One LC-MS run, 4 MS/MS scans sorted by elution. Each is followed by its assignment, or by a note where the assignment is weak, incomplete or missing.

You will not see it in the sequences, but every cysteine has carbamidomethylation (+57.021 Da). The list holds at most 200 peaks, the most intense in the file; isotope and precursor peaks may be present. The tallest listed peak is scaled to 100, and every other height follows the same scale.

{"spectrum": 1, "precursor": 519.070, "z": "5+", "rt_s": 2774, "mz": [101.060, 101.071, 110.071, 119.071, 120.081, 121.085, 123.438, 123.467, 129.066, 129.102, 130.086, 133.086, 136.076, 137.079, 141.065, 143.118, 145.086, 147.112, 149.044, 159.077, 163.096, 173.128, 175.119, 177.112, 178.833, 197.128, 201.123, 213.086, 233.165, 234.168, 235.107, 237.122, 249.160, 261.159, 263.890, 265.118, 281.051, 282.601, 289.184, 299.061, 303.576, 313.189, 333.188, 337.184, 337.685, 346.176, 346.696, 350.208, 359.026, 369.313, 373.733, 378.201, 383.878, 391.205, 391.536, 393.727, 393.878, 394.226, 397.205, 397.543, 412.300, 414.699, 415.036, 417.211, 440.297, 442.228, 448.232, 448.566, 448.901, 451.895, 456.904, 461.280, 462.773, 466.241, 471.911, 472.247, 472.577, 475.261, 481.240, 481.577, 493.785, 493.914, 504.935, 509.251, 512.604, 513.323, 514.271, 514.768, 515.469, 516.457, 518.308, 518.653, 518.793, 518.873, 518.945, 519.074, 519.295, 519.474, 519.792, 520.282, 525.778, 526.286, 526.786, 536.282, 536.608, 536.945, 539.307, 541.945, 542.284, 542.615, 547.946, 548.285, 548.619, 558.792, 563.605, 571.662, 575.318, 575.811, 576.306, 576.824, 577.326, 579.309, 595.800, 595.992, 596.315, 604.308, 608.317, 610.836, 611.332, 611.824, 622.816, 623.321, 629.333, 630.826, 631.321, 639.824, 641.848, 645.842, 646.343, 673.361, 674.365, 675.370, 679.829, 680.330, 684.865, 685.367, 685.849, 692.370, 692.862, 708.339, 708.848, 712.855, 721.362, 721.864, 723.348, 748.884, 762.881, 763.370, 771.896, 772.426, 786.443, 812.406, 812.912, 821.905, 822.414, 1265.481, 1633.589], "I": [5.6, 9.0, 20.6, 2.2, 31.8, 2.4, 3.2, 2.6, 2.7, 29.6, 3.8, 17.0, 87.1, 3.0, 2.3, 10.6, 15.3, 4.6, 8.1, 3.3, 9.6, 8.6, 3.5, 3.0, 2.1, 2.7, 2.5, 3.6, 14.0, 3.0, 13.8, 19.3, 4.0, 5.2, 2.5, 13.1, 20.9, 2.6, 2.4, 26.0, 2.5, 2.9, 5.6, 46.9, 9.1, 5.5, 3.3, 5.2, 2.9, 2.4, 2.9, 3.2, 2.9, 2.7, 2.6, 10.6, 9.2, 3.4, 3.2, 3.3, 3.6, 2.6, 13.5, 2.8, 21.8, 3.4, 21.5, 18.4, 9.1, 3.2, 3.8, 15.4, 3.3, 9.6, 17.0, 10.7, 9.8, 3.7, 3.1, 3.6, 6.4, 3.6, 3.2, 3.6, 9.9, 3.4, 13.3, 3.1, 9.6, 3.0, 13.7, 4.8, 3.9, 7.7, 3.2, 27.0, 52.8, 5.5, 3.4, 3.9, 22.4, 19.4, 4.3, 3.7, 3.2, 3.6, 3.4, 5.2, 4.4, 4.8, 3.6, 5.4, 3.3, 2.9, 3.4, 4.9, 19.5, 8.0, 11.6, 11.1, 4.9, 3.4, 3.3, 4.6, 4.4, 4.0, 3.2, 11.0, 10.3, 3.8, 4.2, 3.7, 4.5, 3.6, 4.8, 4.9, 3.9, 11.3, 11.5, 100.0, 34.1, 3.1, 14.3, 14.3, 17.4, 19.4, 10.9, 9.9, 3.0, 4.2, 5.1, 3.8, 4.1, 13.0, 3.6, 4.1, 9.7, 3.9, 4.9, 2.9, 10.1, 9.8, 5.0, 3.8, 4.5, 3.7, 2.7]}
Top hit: RAIVHDNKDGTYAVTYIPDKTGR at M+1 - fair; or RAIVHDN[Deamidated]KDGTYAVTYIPDKTGR - speculative
A deamidated peptide is hard to tell from a heavier isotope of the unmodified one.
Assignments (first sequence): 175.119 y1 | 333.188 y3 | 461.280 y4 | 576.306 y5 | 673.361 y6 | 337.184 y6++ | 786.443 y7 | 393.727 y7++ | 475.261 y8++ | 525.778 y9++ | 575.318 y10++ | 383.878 y10+++ | 610.836 y11++ | 440.297 b4 | 289.184 b5++ | 692.370 b6 | 346.696 b6++ | 604.308 b11++ | 685.849 b12++ | 721.362 b13++ | 481.240 b13+++ | 514.271 b14+++ | 547.946 b15+++ | 762.881 y14-NH3++ | 595.800 b11-NH3++ | 712.855 b13-NH3++ | 812.406 b15-H2O++ | 412.300 a4 | 515.469 precursor-NH3^5 | 518.873 precursor^5 | 141.065 internal GT-H2O | 159.077 internal GT | 173.128 internal VT-CO | 201.123 internal VT | 213.086 internal PD | 235.107 internal YA | 237.122 internal TY-CO | 265.118 internal TY | 378.201 internal TYI | 442.228 internal PDKT | 110.071 H immonium | 136.076 Y immonium | 137.079 Y immonium M+1 | 337.685 y6++ M+1 | 394.226 y7++ M+1 | 481.577 b13+++ M+1 | 519.074 precursor^5 M+1 | 548.285 b15+++ M+1 | 548.619 b15+++ M+2 | 611.332 y11++ M+1 | 674.365 y6 M+1 | 675.370 y6 M+2 | 721.864 b13++ M+1 | 812.912 b15-H2O++ M+1

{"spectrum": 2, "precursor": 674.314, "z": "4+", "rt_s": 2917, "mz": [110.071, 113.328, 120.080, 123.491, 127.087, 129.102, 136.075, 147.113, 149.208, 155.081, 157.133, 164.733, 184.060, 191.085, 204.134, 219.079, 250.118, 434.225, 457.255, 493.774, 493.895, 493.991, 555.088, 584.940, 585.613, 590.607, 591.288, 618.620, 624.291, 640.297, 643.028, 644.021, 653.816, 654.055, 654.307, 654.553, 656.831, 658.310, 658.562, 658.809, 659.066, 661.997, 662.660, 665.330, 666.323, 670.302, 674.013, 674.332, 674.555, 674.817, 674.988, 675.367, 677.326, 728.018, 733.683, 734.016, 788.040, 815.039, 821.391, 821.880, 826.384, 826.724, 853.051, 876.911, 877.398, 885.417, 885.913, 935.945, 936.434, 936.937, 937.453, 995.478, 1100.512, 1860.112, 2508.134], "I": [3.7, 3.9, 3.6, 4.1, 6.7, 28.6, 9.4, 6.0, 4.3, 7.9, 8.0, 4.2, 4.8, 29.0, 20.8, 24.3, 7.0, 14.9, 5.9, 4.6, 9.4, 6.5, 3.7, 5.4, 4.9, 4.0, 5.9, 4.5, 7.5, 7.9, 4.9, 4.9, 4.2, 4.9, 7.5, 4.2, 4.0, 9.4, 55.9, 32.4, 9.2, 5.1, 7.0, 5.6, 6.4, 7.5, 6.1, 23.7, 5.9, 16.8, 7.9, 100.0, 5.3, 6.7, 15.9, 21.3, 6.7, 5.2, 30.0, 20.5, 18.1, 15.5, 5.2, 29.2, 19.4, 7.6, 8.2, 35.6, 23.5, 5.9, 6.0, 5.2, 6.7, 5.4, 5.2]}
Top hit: M[Oxidation]ANYTNLTQGAKEHEEAENITEGK - good
Modifications: oxidation on M1; Theoretical neutral mass: 2693.2239 Da
Assignments: 147.113 y1 | 204.134 y2 | 434.225 y4 | 821.391 y15++ | 885.417 y16++ | 590.607 y16+++ | 935.945 y17++ | 624.291 y17+++ | 661.997 y18+++ | 733.683 y20+++ | 591.288 y21++++ | 219.079 b2 | 788.040 b21+++ | 129.102 y1-H2O | 876.911 y16-NH3++ | 155.081 b2-CH4SO | 191.085 a2 | 658.310 precursor-CH4SO++++ | 110.071 H immonium | 136.075 Y immonium | 734.016 y20+++ M+1 | 885.913 y16++ M+1

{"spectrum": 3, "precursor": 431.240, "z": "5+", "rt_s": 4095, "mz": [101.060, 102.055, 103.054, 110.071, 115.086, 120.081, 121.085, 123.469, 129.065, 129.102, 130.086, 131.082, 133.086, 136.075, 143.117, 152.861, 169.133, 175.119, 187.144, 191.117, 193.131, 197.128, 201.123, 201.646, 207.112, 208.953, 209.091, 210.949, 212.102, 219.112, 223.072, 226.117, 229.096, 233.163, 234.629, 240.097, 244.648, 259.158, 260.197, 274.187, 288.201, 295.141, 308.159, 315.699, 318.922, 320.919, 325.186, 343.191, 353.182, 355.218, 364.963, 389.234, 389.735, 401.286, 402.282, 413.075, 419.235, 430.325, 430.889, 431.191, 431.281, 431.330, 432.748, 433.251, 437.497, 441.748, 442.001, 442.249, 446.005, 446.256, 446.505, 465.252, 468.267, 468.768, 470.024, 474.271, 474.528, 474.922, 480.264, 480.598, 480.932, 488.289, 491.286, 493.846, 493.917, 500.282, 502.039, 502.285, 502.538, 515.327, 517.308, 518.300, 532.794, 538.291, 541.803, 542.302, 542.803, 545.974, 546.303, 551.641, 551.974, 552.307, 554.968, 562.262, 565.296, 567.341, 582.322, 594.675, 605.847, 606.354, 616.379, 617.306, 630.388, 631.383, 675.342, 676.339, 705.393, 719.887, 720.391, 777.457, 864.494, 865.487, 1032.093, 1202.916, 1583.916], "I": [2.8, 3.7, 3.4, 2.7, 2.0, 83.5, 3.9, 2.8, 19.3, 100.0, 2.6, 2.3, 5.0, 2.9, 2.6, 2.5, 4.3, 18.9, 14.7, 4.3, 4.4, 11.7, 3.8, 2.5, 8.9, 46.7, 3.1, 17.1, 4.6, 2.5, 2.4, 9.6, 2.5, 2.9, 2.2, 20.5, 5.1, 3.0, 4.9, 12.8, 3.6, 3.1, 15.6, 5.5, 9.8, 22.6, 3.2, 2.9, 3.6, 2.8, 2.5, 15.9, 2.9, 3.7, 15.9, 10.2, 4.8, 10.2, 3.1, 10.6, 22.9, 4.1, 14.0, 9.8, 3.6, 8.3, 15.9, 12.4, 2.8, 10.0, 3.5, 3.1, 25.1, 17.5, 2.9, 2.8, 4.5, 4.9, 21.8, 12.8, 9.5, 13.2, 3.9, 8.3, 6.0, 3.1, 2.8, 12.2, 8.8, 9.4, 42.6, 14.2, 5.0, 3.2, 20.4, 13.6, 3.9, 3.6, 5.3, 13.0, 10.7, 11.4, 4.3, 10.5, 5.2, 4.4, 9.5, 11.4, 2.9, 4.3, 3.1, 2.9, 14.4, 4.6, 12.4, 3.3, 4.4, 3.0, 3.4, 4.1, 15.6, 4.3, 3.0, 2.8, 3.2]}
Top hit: EQIKTLNN[Deamidated]KFASFIDKVR - tentative; or EQIKTLN[Deamidated]NKFASFIDKVR - tentative; or EQIKTLNNKFASFIDKVR at M+1 - speculative
Assignments (first sequence): 175.119 y1 | 274.187 y2 | 402.282 y3 | 201.646 y3++ | 517.308 y4 | 259.158 y4++ | 630.388 y5 | 315.699 y5++ | 777.457 y6 | 389.234 y6++ | 864.494 y7 | 468.267 y8++ | 541.803 y9++ | 605.847 y10++ | 720.391 y12++ | 594.675 y15+++ | 193.131 y3-NH3++ | 500.282 y4-NH3 | 532.794 y9-H2O++ | 240.097 b2-H2O | 353.182 b3-H2O | 582.322 b5-H2O | 102.055 a1 | 343.191 a3 | 120.081 F immonium | 121.085 F immonium M+1 | 389.735 y6++ M+1 | 468.768 y8++ M+1 | 542.302 y9++ M+1 | 542.803 y9++ M+2 | 606.354 y10++ M+1

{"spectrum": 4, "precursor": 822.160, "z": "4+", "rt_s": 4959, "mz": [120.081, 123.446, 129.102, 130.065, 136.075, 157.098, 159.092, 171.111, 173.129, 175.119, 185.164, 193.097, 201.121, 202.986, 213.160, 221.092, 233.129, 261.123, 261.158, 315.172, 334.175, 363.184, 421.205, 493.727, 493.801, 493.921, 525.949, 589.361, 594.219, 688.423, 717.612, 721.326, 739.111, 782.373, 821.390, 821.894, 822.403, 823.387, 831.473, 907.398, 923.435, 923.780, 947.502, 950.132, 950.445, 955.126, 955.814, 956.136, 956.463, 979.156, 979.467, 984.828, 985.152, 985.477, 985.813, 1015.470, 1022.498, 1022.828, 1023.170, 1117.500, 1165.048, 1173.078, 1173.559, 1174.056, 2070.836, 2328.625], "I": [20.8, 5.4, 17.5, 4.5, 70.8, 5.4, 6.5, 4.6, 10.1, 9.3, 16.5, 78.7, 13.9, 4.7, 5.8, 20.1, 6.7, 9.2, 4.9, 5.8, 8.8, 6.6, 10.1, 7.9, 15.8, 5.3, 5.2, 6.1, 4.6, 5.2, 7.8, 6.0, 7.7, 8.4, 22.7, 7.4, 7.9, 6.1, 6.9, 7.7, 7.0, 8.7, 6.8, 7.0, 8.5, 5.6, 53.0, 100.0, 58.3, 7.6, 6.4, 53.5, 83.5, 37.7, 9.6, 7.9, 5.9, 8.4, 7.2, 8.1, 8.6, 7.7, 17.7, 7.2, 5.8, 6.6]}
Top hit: GYISPYFINTSKGQKCEFQDAYVLLSEK - good
Modifications: only the fixed ones; Theoretical neutral mass: 3284.6064 Da
Assignments: 363.184 y3 | 589.361 y5 | 688.423 y6 | 1173.078 y20++ | 782.373 y20+++ | 955.814 y24+++ | 984.828 y25+++ | 1022.498 y26+++ | 221.092 b2 | 334.175 b3 | 421.205 b4 | 129.102 y1-H2O | 1173.559 b20-H2O++ | 193.097 a2 | 173.129 internal IS-CO | 185.164 internal VL-CO | 201.121 internal IS | 213.160 internal VL | 233.129 internal PY-CO | 261.123 internal PY | 261.158 internal FI | 120.081 F immonium | 136.075 Y immonium | 1022.828 y26+++ M+1 | 1023.170 y26+++ M+2 | 1174.056 b20-H2O++ M+1

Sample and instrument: Taxonomy: Homo sapiens. Sample conditions: clinical group: acute myeloid leukemia; method: Q Exactive LC-MS/MS. The digesting enzyme was trypsin. Note that fragmentation was by HCD.